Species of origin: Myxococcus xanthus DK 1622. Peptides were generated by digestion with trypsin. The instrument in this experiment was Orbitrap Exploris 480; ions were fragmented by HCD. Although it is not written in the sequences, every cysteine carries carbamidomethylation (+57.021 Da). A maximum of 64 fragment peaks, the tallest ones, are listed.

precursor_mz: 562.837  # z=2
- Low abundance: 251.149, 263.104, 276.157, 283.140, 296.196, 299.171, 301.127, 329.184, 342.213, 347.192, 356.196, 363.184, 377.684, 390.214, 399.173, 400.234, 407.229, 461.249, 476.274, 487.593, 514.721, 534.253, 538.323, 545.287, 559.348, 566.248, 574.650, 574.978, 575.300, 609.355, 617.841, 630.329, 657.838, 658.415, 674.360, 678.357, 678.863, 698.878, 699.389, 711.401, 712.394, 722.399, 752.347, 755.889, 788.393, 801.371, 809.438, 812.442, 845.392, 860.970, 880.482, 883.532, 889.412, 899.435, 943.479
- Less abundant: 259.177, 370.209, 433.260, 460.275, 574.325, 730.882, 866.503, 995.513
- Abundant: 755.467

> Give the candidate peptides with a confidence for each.
1. AGLQPVVLEAK	0.99

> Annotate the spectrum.
internal PVV at 296.196, internal GLQ at 299.171, y3-H2O at 329.184, a4 at 342.213, y3 at 347.192, b4 at 370.209, y8-H2O 2+ at 433.260, y4 at 460.275, internal PVVLE at 538.323, y5 at 559.348, y6 at 658.415, y7 at 755.467, y8-NH3 at 866.503, y8 at 883.532
Probable second peptide in the scan: GSIYHSHSFDATMTHIAGWK (4+, m/z 562.27): y3 at 390.214, y4 at 461.249, y7 at 812.442, y8 at 943.479